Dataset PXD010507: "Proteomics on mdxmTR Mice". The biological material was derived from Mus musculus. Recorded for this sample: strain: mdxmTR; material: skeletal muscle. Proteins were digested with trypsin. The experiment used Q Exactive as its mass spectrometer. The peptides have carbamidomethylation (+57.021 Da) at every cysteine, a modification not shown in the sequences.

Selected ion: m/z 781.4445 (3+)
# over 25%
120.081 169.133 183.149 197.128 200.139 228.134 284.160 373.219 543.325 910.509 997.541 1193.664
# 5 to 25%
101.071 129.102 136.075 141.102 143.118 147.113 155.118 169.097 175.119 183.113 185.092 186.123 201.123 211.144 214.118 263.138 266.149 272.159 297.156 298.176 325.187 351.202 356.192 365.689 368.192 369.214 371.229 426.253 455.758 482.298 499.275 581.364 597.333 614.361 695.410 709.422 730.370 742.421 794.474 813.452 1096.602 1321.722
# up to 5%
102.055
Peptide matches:
  NLPISALVNVGAPVSPAQAGLPTR: 99%
Theoretical neutral mass: 2341.3118 Da
Bonds covered: 14 of 23
Protein: Nascent polypeptide-associated complex subunit alpha, muscle-specific form (Naca, P70670)
Location: 480-503
Protein's organism: Mus musculus
Neutral mass: 2341.312 Da
Residues the ladder does not order: N1-L2, I4-L7, V8-V10, G11-A12, G20-L21, P22-T23
Identified fragments:
  101.071 immonium Q
  141.102 internal AP-28
  169.097 internal AP
  169.133 internal PV-28
  175.119 y1
  183.113 internal IS-18
  183.149 internal LP-28
  185.092 internal SP
  186.123 internal VN-28
  197.128 internal PV
  200.139 a2
  201.123 internal IS
  211.144 internal LP
  214.118 internal VN
  228.134 b2
  266.149 internal PVS-18
  272.159 internal ISA
  284.160 internal PVS
  297.156 internal PAQ
  298.176 internal PIS
  325.187 b3
  356.192 y3-17
  368.192 internal PAQA
  369.214 internal PISA
  371.229 internal SALV
  373.219 y3
  455.758 y9(2+)
  482.298 internal PISAL
  499.275 y10(2+)
  543.325 y5
  581.364 internal PISALV
  597.333 y12(2+)
  614.361 y6
  709.422 b7
  742.421 y7
  813.452 y8
  910.509 y9
  997.541 y10
  1096.602 y11
  1193.664 y12
  1321.722 y14